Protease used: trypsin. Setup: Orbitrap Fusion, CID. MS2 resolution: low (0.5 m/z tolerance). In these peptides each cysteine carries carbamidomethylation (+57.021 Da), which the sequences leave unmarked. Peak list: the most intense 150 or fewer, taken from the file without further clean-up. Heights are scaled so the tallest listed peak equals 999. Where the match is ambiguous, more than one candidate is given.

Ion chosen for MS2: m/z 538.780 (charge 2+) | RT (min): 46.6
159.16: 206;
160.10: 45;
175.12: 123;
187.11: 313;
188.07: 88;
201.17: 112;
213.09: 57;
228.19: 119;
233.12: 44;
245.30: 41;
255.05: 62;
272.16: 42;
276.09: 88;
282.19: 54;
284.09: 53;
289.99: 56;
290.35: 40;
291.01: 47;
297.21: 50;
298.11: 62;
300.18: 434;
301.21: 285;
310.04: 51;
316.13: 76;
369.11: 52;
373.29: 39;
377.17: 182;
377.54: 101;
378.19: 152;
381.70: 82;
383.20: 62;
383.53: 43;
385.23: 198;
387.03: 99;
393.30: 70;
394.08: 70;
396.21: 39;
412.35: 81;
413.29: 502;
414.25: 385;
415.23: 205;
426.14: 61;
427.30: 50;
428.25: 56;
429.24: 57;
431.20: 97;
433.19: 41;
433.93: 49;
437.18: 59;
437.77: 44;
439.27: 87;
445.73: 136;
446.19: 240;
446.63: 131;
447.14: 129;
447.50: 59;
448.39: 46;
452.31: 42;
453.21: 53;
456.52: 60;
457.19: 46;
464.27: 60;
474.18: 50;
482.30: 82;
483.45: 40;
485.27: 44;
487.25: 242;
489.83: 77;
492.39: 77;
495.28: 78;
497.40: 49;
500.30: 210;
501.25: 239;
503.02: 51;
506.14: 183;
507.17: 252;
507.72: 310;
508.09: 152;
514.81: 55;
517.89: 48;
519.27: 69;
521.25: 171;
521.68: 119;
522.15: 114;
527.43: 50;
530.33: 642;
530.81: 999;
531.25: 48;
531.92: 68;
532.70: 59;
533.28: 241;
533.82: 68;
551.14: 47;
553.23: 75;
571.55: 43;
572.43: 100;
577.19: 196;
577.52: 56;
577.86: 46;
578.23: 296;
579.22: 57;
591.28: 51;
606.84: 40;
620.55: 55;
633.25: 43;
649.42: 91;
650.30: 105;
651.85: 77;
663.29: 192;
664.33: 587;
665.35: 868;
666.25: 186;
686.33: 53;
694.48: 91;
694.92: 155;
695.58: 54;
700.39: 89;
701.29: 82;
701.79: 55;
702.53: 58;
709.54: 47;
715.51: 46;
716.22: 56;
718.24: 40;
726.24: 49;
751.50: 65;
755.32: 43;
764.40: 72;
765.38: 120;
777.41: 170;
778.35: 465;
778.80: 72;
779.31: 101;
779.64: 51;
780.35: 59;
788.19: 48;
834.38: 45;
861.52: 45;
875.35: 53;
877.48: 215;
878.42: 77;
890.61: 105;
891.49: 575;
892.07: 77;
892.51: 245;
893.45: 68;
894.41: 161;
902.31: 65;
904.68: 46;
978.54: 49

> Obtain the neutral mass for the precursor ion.
Computed: 1075.545 Da. Method: (m/z − 1.00728) × 2.

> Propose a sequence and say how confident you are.
#1 SVLLSAESDR [99%]

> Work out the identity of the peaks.
y6 = 664.33 | b4 = 413.29 | b3 = 300.18 | b2 = 187.11 | b5 = 500.30 | a2 = 159.16 | a4 = 385.23 | y5 = 577.19 | y4 = 506.14 | y3 = 377.17 | y7 = 777.41 | y8^2 = 445.73 | y1 = 175.12 | b7 = 700.39 | b5-H2O = 482.30 | b3-H2O = 282.19

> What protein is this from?
Ion transport domain-containing protein (AB1Y20_002365, A0AB34J8Y3), residues 177 to 186.

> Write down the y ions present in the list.
y1, y3, y4, y5, y6, y7 and y8.

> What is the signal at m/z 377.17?
m/z 377.17 is y3: the last 3 residues (SDR), charge 1+.